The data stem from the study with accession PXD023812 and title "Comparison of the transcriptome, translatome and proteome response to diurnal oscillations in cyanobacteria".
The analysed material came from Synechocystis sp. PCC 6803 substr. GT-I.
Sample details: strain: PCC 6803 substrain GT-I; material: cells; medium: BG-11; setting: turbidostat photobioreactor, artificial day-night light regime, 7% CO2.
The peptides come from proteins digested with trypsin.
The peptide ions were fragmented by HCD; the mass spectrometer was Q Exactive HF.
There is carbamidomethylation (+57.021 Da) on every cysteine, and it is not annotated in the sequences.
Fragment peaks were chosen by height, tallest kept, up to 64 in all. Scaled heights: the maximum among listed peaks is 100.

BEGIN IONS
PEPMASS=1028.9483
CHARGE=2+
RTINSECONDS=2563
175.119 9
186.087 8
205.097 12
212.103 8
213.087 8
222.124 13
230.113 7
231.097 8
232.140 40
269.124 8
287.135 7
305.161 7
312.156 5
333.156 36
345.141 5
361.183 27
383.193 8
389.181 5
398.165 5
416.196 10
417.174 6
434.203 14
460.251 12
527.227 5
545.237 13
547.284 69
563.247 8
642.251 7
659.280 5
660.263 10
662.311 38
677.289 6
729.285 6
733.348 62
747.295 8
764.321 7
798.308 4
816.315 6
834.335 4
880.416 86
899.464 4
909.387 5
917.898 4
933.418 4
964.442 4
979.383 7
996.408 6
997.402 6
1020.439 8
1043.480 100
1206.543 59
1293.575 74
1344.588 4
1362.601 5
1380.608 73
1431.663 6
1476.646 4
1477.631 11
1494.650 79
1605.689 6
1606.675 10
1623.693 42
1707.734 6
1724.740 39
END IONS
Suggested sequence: FGQTENSSYYFADSVEGR - 0.99
Modified residues: none | Formula: C90H125N23O33 | Calculated mass: 2055.8810 Da | Share of listed intensity explained: 90% | Cleavages seen: 16 of 17 | Protein: Glutamine synthetase (glnA, P77961) | Species: Synechocystis sp. | Stretches of unproven order: F1-G2
Ion assignments: 175.119 y1, 232.140 y2, 361.183 y3, 460.251 y4, 547.284 y5, 662.311 y6, 733.348 y7, 880.416 y8, 1043.480 y9, 1206.543 y10, 1293.575 y11, 1380.608 y12, 1494.650 y13, 1623.693 y14, 1724.740 y15, 205.097 b2, 333.156 b3, 434.203 b4, 563.247 b5, 677.289 b6, 764.321 b7, 1362.601 y12-H2O, 1476.646 y13-H2O, 1477.631 y13-NH3, 1605.689 y14-H2O, 1606.675 y14-NH3, 917.898 y16-H2O++, 416.196 b4-H2O, 417.174 b4-NH3, 545.237 b5-H2O, 659.280 b6-H2O, 660.263 b6-NH3, 747.295 b7-NH3, 996.408 b9-H2O, 305.161 a3, 1020.439 prec-NH3++, 186.087 internal GQ, 212.103 internal QT-H2O, 213.087 internal TE-H2O, 230.113 internal QT, 231.097 internal TE, 269.124 internal GQT-H2O, 287.135 internal GQT, 345.141 internal TEN